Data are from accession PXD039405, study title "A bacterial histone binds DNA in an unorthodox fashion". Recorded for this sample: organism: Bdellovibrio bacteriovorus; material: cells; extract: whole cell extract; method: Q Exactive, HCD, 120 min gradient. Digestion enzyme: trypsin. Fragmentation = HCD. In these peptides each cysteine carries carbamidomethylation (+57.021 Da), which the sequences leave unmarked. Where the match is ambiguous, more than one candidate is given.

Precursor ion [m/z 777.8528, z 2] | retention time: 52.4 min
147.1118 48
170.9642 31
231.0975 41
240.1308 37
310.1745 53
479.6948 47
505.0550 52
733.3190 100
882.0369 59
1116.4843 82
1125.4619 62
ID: KAETGTSYYDEYK
Match confidence: high, 90%
Molecular formula: C69H99N15O26; Calculated monoisotopic mass: 1553.6886 Da; Mass error: +1.6 ppm; Cleavages seen: 4 of 12; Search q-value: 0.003; Protein's organism: Bdellovibrio bacteriovorus; Observed mass: 1553.691 Da; Residues whose order the peaks leave open: K1-T4, G5-D10
Marked peaks: {"147.1118": "y1", "231.0975": "internal-ET", "310.1745": "y2", "1116.4843": "b10", "1125.4619": "y9"}